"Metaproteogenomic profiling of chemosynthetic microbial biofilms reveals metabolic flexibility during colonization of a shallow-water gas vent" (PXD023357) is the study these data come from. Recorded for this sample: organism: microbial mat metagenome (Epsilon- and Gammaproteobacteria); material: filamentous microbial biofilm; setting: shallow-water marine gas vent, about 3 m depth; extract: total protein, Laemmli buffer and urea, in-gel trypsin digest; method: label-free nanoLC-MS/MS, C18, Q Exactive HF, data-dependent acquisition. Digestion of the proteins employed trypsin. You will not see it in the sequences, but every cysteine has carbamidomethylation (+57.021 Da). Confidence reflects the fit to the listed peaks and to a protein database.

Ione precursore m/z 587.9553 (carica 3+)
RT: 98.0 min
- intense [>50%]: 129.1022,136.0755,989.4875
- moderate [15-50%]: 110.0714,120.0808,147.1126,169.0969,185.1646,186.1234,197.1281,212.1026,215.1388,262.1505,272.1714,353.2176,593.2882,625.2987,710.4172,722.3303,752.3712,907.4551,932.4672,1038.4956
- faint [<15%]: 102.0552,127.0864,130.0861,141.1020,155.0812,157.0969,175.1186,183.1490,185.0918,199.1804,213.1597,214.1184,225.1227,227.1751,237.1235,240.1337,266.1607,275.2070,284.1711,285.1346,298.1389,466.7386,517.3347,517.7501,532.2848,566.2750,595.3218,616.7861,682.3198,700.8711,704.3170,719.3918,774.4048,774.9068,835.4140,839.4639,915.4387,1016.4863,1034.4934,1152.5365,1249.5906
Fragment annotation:
147.1126	y1
275.2070	y2
517.3347	y4
719.3918	y6
907.4551	y8
1038.4956	y9
1152.5365	y10
1249.5906	y11
625.2987	y11 2+
682.3198	y12 2+
129.1022	y1-H2O
130.0861	y1-NH3
616.7861	y11-NH3 2+
225.1227	b2-H2O
593.2882	b6-NH3
102.0552	a1
215.1388	a2
Assignment: ELGVNPNMGMSDLEKK (0.99)
Error: +0.2 ppm | Explained intensity: 33% | Neutral mass: 1760.844 Da | Termini: one end was not made by the enzyme